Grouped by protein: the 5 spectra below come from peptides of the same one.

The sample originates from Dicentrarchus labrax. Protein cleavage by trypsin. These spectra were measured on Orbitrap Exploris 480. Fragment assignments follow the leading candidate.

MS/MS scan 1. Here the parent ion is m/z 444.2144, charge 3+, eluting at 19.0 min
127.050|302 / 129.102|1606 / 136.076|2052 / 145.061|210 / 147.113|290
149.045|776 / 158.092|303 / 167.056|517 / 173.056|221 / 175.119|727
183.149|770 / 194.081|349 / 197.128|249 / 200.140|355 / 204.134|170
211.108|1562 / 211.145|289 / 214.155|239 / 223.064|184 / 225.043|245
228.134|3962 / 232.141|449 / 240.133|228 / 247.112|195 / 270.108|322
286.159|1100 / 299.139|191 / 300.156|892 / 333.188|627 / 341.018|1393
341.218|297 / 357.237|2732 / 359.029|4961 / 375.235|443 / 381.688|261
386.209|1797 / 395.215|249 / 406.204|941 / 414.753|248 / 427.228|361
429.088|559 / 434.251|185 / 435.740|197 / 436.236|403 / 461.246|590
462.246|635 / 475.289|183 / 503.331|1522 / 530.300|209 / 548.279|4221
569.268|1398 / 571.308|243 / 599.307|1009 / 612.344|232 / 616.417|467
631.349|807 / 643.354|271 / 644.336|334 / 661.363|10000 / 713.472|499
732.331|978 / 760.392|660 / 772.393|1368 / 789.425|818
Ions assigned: 175.119 y1 +R | 232.141 y2 +G | 406.204 y4 +SS | 569.268 y5 +Y | 732.331 y6 +Y | 462.246 b4 | 599.307 b5 +H | 300.156 b5^2 | 381.688 b6^2 +Y | 158.092 y1-17 | 434.251 a4 | 571.308 a5 | 136.076 imm. Y
Candidates: {"RFGTHYYSSGR": "confident, 99%"}
Probably co-isolated: VQLSQTGR (2+, m/z 444.75): 228.134 b2 | 333.188 y3 | 341.218 b3 | 461.246 y4 | 548.279 y5 | 661.363 y6 | 789.425 y7

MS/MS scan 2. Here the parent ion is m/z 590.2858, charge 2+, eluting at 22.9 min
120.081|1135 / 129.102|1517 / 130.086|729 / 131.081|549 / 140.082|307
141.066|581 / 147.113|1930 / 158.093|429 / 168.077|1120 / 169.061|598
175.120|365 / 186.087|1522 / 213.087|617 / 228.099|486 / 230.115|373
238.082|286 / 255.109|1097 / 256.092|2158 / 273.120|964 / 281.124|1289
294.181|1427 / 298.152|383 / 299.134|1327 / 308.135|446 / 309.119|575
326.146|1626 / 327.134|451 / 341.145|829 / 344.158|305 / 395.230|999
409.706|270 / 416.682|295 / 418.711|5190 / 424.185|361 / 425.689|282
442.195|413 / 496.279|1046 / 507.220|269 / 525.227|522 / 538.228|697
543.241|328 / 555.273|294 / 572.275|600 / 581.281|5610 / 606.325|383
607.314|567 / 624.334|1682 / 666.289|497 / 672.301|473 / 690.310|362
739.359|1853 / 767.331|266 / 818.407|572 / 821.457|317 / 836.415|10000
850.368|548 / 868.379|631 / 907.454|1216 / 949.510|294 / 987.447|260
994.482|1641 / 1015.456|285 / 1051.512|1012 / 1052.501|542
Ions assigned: 147.113 y1 +K | 294.181 y2 +F | 395.230 y3 +T | 496.279 y4 +T | 624.334 y5 +Q | 739.359 y6 +D | 836.415 y7 +P | 418.711 y7^2 | 907.454 y8 +A | 994.482 y9 +S | 1051.512 y10 +G | 186.087 b2 +QG | 273.120 b3 +S | 344.158 b4 +A | 129.102 y1-18 | 130.086 y1-17 | 606.325 y5-18 | 607.314 y5-17 | 818.407 y7-18 | 409.706 y7-18^2 | 168.077 b2-18 | 169.061 b2-17 | 255.109 b3-18 | 256.092 b3-17 | 326.146 b4-18 | 327.134 b4-17 | 424.185 b5-17 | 538.228 b6-18 | 666.289 b7-18 | 767.331 b8-18 | 868.379 b9-18 | 1015.456 b10-18 | 158.093 a2 | 581.281 p-18^2 | 213.087 PD internal | 230.115 QT internal | 341.145 PDQ internal | 442.195 PDQT internal | 543.241 PDQTT internal | 690.310 PDQTTF internal | 120.081 imm. F
Candidates: {"QGSAPDQTTFK": "confident, 99%"}

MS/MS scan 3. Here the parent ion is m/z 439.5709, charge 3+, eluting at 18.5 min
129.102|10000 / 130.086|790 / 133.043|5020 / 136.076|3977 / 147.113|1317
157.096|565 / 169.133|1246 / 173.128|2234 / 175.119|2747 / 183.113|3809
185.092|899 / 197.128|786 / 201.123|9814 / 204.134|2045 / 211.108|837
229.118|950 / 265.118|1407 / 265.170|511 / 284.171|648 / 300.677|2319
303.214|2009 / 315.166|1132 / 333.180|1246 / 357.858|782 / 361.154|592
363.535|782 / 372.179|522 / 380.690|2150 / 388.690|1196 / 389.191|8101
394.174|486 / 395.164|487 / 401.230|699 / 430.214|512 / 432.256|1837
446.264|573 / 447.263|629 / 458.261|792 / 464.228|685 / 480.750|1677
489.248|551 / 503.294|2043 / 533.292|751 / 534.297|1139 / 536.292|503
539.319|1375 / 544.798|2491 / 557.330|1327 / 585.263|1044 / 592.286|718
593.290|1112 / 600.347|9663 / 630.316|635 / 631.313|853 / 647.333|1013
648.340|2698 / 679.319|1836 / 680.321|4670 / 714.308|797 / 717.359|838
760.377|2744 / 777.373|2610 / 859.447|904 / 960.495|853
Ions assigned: 175.119 y1 +R | 303.214 y2 +K | 432.256 y3 +E | 503.294 y4 +A | 600.347 y5 +P | 300.677 y5^2 | 760.377 y6 +C(cam) | 380.690 y6^2 | 859.447 y7 +V | 960.495 y8 +T | 480.750 y8^2 | 544.798 y9^2 +K | 363.535 y9^3 | 401.230 y10^3 +L | 229.118 b2 +DL | 458.261 b4 +KT | 557.330 b5 +V | 717.359 b6 +C(cam) | 372.179 y6-17^2 | 211.108 b2-18 | 539.319 b5-18 | 201.123 a2 | 361.154 TVC(cam) internal | 489.248 KTVC(cam) internal | 133.043 imm. C(cam)
Candidates: {"DLKTVC(cam)PAEKR": "confident, 99%"}

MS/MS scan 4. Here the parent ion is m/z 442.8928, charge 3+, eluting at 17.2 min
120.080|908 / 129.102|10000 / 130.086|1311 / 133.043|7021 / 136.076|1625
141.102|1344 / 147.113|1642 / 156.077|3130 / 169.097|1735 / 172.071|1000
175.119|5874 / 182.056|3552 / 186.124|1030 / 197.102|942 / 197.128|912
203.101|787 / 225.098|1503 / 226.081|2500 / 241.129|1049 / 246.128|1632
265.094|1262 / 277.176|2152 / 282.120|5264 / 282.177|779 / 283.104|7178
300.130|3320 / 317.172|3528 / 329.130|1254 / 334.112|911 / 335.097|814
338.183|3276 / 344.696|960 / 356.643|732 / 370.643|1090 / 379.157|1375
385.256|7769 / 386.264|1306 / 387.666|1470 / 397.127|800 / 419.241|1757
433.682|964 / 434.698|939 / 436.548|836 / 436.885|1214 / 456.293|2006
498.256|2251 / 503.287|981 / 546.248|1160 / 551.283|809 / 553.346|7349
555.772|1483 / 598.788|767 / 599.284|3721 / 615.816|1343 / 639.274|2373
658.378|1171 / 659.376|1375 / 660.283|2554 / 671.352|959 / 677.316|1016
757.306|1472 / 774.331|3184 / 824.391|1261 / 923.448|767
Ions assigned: 175.119 y1 +R | 385.256 y3 +PL | 456.293 y4 +A | 553.346 y5 +P | 277.176 y5^2 | 546.248 b4 | 660.283 b5 +N | 774.331 b6 +N | 387.666 b6^2 | 241.129 b2-17 | 757.306 b6-17 | 379.157 b6-17^2 | 133.043 imm. C(cam)
Candidates: {"TRQC(cam)NNPAPLR": "confident, 99%"}

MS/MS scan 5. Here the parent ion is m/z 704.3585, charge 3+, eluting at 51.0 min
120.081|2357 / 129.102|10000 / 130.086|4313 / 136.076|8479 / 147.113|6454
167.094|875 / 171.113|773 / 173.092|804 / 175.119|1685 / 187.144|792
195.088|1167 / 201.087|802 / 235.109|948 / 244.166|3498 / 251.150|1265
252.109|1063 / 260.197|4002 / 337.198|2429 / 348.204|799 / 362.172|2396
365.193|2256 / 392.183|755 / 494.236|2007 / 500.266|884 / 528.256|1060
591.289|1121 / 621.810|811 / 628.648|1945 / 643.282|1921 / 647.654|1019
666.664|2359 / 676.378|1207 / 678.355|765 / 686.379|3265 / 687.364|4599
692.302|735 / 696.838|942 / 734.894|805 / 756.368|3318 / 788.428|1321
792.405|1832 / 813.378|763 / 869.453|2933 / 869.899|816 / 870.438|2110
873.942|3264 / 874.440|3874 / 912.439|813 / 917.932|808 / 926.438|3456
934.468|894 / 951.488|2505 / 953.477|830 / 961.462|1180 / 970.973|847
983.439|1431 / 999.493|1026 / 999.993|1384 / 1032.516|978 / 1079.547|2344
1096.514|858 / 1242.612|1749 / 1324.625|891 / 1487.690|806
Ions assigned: 147.113 y1 +K | 260.197 y2 +I | 788.428 y6 | 951.488 y7 +Y | 1079.547 y8 +Q | 1242.612 y9 +Y | 621.810 y9^2 | 678.355 y10^2 +L | 734.894 y11^2 +L | 792.405 y12^2 +D | 873.942 y13^2 +Y | 628.648 y14^3 +H | 970.973 y15^2 +G | 647.654 y15^3 | 999.493 y16^2 +G | 666.664 y16^3 | 171.113 b2 +LG | 365.193 b4 +GH | 528.256 b5 +Y | 643.282 b6 +D | 756.368 b7 +L | 869.453 b8 +L | 1032.516 b9 +Y | 926.438 b15^2 | 129.102 y1-18 | 130.086 y1-17 | 934.468 y7-17 | 917.932 b15-17^2 | 337.198 a4 | 500.266 a5 | 167.094 GH-28 internal | 195.088 GH internal | 252.109 GGH internal | 392.183 YDL internal | 136.076 imm. Y | 874.440 y13^2 isotope | 999.993 y16^2 isotope
Candidates: {"LGGHYDLLYQYNREEIK": "confident, 99%"}

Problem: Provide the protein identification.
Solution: Complement component 6, duplicate 2 (LOC127370008, A0A8C4NZE6).

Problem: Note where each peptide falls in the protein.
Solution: DLKTVCPAEKR (273-283), RFGTHYYSSGR (460-470), LGGHYDLLYQYNREEIK (471-487), QGSAPDQTTFK (560-570), TRQCNNPAPLR (686-696).

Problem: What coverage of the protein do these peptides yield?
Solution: That is 61 of 1035 residues, so 6%.